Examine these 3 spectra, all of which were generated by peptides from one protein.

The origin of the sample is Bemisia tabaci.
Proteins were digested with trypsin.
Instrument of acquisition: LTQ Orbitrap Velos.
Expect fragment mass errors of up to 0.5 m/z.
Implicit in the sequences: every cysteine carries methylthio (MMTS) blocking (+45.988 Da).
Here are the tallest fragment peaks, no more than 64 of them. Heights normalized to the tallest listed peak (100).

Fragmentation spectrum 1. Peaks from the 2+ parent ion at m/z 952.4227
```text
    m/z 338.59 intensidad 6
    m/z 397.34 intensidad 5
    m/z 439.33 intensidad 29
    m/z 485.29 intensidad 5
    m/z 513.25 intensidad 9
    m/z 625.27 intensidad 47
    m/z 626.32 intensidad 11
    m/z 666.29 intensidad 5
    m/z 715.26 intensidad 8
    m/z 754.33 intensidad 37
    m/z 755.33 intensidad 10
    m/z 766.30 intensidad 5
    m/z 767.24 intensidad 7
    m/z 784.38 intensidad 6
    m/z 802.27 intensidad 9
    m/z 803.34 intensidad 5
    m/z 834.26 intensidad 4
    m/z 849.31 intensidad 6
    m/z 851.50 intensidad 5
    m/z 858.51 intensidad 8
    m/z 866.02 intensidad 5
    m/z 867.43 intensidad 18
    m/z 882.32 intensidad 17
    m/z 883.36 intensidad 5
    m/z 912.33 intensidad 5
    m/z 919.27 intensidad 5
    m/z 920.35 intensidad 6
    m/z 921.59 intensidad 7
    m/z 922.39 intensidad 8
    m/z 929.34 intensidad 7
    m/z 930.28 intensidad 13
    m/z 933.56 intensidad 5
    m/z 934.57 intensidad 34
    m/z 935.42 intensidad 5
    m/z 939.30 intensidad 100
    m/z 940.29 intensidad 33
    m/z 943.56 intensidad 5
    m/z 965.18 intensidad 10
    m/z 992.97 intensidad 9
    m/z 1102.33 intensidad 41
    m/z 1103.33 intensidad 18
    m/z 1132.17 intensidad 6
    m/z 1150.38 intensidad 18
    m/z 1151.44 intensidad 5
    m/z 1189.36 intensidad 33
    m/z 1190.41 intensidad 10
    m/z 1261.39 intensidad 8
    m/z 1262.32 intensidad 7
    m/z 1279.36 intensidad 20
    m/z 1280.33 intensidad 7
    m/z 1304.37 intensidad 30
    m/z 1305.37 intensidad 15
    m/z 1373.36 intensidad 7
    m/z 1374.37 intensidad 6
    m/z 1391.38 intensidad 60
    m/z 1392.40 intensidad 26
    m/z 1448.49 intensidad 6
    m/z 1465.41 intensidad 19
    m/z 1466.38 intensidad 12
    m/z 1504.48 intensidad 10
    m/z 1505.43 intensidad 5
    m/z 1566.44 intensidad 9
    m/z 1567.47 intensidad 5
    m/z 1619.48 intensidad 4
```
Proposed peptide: AVNDLSDSYGQEWTYR
Probability correct: 0.99
Identified fragments: b5 513.25, y4 625.27, y4 iso1 626.32, b7 715.26, y5 754.33, y5 iso1 755.33, b8 802.27, b8 iso1 803.34, y14²⁺ 867.43, y6 882.32, y6 iso1 883.36, y7 939.30, y7 iso1 940.29, b9 965.18, y8 1102.33, y8 iso1 1103.33, b11 1150.38, b11 iso1 1151.44, y9 1189.36, y9 iso1 1190.41, b12-H2O 1261.39, b12 1279.36, b12 iso1 1280.33, y10 1304.37, y10 iso1 1305.37, y11-H2O 1373.36, y11 1391.38, y11 iso1 1392.40, b13-NH3 1448.49, b13 1465.41, b13 iso1 1466.38, y12 1504.48, y12 iso1 1505.43, b14 1566.44, b14 iso1 1567.47, y13 1619.48

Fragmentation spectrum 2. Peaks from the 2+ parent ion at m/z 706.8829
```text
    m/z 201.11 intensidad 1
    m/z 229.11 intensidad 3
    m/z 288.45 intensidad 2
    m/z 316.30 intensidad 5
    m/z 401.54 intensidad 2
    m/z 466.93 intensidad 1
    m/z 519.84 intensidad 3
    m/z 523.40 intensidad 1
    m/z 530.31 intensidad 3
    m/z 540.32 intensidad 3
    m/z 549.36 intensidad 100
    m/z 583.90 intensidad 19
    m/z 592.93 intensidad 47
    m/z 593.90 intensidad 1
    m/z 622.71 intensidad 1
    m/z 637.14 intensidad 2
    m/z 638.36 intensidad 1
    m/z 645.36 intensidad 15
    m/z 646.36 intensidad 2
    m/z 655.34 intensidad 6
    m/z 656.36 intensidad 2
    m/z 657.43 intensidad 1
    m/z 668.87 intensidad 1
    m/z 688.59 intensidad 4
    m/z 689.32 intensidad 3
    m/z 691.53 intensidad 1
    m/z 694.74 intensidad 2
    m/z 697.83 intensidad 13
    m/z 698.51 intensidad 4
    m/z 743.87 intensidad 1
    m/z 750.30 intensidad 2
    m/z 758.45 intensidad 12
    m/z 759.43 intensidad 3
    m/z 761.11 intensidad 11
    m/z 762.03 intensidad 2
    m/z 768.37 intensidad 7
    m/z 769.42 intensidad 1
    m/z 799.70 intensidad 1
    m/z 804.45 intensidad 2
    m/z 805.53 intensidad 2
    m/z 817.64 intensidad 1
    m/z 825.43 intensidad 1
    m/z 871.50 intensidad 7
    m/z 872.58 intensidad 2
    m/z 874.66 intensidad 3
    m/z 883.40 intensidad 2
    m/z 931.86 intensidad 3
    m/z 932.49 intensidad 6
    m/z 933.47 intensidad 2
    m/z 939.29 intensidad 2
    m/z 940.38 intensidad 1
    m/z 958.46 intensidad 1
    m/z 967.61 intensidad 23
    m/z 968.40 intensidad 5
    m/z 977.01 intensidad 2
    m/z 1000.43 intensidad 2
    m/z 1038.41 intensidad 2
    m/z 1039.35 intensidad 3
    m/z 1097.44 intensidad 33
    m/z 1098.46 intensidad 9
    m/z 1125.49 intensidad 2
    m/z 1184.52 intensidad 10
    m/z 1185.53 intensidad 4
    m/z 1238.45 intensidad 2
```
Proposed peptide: DLSPELLDEILR
Probability correct: 0.99
Identified fragments: b2 229.11, y4 530.31, y9-H2O²⁺ 540.32, y9²⁺ 549.36, y10-H2O²⁺ 583.90, y10²⁺ 592.93, y5 645.36, y5 iso1 646.36, b6 655.34, b6 iso1 656.36, precursor-H2O²⁺ 697.83, b7-H2O 750.30, y6 758.45, y6 iso1 759.43, b7 768.37, b7 iso1 769.42, y7 871.50, y7 iso1 872.58, b8 883.40, y8 1000.43, y9 1097.44, y9 iso1 1098.46, b10 1125.49, y10 1184.52, y10 iso1 1185.53

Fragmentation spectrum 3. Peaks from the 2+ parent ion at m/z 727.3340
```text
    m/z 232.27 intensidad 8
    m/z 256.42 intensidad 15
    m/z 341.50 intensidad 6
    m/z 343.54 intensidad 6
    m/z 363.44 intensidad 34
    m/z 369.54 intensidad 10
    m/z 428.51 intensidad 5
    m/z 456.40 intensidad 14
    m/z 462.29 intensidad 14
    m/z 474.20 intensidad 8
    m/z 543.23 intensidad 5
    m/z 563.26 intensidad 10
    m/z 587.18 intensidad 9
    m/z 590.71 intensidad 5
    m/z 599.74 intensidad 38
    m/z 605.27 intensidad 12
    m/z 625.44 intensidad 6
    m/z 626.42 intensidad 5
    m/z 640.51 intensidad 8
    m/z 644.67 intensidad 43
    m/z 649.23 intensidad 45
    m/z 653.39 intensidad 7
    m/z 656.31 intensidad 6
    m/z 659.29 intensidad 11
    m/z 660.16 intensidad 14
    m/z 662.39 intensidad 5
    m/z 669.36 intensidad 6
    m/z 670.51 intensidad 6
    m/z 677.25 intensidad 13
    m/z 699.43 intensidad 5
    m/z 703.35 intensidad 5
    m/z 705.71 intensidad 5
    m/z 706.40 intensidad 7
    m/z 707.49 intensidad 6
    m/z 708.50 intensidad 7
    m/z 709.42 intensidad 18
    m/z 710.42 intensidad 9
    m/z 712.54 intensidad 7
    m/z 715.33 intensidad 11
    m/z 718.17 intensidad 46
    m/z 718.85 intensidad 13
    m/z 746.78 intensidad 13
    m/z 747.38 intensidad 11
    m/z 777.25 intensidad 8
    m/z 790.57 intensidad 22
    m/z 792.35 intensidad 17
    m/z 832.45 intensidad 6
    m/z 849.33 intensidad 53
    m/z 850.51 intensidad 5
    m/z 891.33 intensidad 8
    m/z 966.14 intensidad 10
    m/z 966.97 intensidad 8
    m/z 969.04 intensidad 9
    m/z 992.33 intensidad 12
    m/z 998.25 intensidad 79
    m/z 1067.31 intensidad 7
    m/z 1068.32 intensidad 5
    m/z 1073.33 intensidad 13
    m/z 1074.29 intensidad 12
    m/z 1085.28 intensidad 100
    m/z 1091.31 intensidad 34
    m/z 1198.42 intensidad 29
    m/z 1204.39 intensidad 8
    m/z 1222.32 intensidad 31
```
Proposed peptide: GVVISCGDNTVMGR
Probability correct: 0.99
Identified fragments: y2 232.27, y3 363.44, b5 456.40, y4 462.29, y10²⁺ 543.23, y5 563.26, b6-H2O 587.18, y11²⁺ 599.74, b6 605.27, y12²⁺ 649.23, y6-H2O 659.29, y6-NH3 660.16, b7 662.39, y6 677.25, precursor-H2O²⁺ 718.17, b8 777.25, y7 792.35, y8 849.33, y8 iso1 850.51, b9 891.33, b10 992.33, y9 998.25, y10-H2O 1067.31, b11-H2O 1073.33, y10 1085.28, b11 1091.31, y11 1198.42, b12-H2O 1204.39, b12 1222.32

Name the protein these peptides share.
Sodium/potassium-transporting ATPase subunit alpha (BEMITA_LOCUS13084, A0A9P0G349).

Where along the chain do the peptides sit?
GVVISCGDNTVMGR (295-308), DLSPELLDEILR (711-722), AVNDLSDSYGQEWTYR (933-948).

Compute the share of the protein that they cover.
The protein has 1062 residues and they cover 42 of them (4%).